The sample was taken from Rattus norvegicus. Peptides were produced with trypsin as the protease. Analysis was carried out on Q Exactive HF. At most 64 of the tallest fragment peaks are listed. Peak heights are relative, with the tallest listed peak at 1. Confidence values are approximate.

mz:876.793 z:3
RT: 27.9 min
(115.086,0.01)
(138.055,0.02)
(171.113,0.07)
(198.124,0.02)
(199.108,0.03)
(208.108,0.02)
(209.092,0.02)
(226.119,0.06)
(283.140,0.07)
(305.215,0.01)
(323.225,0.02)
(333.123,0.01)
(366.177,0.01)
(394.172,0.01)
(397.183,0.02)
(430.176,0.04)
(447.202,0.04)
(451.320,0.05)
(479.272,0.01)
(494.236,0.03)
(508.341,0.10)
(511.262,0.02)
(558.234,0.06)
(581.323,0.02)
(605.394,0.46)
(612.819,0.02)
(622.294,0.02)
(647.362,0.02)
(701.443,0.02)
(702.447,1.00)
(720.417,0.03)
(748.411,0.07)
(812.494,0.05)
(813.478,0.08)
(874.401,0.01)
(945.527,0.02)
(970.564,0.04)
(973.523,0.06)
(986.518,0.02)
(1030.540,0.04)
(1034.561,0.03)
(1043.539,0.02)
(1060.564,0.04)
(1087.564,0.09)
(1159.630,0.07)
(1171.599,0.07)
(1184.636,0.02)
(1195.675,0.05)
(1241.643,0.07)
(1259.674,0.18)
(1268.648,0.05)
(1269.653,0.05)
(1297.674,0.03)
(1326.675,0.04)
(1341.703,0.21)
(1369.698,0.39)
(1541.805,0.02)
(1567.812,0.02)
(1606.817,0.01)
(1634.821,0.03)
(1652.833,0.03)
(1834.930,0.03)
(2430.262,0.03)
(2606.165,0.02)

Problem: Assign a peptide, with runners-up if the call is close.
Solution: TPPQRPAPQGGPGQPQGM(+15.99)QPPGK(+304.21)
Confidence: 98%
Other contenders: none

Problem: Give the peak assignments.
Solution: 451.32 y1, 508.34 y2, 605.39 y3, 702.45 y4, 1034.56 y7, 1259.67 y9, 1541.81 y12, 2430.26 y21, 199.11 b2, 748.41 b7, 973.52 b9, 1030.54 b10, 1087.56 b11, 1241.64 b13, 1369.70 b14, 813.48 y5-NH3, 970.56 y7-CH4SO, 1195.68 y9-CH4SO, 171.11 a2, 720.42 a7, 945.53 a9, 1341.70 a14, 198.12 PQ-CO internal, 226.12 PQ internal, 283.14 PQG internal, 333.12 QGM(+15.99) internal, 430.18 PQGM(+15.99) internal, 479.27 PPQR internal, 494.24 PQGGPG internal, 558.23 PQGM(+15.99)Q internal, 647.36 PPQRPA internal, 305.22 tag ion

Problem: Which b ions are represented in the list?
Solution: b2, b7, b9, b10, b11, b13 and b14.

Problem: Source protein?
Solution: Synapsin-2 (Syn2, Q63537), residues 449 to 471.